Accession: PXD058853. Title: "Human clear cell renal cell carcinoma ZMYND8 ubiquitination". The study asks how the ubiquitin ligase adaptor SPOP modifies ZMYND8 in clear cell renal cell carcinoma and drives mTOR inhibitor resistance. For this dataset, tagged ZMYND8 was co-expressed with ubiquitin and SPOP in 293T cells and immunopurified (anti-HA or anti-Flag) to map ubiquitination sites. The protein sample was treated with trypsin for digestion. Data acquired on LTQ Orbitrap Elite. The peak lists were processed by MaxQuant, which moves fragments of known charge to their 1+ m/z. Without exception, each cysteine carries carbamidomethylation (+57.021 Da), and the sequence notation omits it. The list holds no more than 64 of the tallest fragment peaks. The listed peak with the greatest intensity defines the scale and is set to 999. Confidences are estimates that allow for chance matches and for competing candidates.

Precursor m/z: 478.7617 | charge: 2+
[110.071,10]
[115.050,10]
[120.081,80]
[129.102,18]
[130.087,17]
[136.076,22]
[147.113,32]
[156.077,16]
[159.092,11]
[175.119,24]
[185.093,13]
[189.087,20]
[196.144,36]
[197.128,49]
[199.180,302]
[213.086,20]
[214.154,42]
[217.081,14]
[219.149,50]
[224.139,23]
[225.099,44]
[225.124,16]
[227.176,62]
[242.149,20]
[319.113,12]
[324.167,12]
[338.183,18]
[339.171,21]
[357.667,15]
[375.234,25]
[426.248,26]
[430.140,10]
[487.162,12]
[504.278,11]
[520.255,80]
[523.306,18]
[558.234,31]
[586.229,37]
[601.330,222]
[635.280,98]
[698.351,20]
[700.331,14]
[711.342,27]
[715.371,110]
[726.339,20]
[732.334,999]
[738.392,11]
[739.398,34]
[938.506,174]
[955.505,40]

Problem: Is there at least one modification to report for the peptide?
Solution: None to report.

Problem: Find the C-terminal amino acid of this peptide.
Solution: Arginine, i.e. R.

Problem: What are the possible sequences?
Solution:
1. QLNPESIR - 0.99

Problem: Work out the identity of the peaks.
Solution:
175.119: y1
214.154: a2
224.139: b2-H2O
225.124: b2-NH3
242.149: b2
338.183: b3-H2O
375.234: y3
504.278: y4
601.330: y5
698.351: y6-NH3
715.371: y6

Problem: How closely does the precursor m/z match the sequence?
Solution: From the calculated m/z, 478.7616, an error of +0.2 ppm follows.

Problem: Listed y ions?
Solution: y1, y3, y4, y5 and y6.